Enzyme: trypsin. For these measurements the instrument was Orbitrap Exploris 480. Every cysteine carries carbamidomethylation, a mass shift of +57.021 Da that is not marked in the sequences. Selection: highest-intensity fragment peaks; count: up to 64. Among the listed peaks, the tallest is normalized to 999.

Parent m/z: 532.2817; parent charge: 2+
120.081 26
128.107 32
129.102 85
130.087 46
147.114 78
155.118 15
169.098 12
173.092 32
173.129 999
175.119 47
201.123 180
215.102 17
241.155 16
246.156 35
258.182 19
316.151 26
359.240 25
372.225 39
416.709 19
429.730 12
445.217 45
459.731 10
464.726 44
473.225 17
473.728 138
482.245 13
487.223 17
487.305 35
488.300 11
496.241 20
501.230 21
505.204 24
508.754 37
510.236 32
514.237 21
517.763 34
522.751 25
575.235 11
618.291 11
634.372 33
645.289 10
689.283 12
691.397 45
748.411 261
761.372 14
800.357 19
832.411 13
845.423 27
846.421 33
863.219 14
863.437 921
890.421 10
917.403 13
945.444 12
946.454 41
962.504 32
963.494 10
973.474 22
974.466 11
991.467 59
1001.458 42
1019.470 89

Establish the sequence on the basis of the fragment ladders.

At charge 2+, a precursor m/z of 532.2817 gives a neutral mass of 1062.549 Da.

y ladder, read from the C-terminal end, beginning with water plus a proton (19.018):
y1 175.119: +156.101 = R
y2 246.156: +71.037 = A
y3 359.240: +113.084 = L/I
y4 487.305: +128.065 = Q
y5 634.372: +147.067 = F
y 748.411: +114.039 = a gap consistent with N, or G + G
y 863.437: +115.026 = a gap consistent with D
y 962.504: +99.067 = V
Subtracting the last y ion from MH+: 101.05 = T

From a start of one proton (1.007), the b ions read from the N-terminal end:
b2 201.123: +200.116 = a gap, perhaps L/I + S, or T + V
b3 316.151: +115.028 = a gap consistent with D

Reading, N- to C-terminus: TV(115.028 Da)(114.039 Da)FQLAR (unresolved stretches are given as masses). Each L may be isoleucine.

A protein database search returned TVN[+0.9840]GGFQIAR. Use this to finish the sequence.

115.028: N[+0.9840], 115.027 by calculation
114.039: GG, 114.043 by calculation
The whole peptide comes to 1062.546 Da, against 1062.549 measured.

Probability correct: 0.99
Fragment assignments:
* 120.081 = imm. F
* 173.129 = a2
* 175.119 = y1
* 201.123 = b2
* 215.102 = internal-VN[+0.9840]
* 246.156 = y2
* 316.151 = b3
* 359.240 = y3
* 487.305 = y4
* 634.372 = y5
* 748.411 = y7
* 863.437 = y8
* 962.504 = y9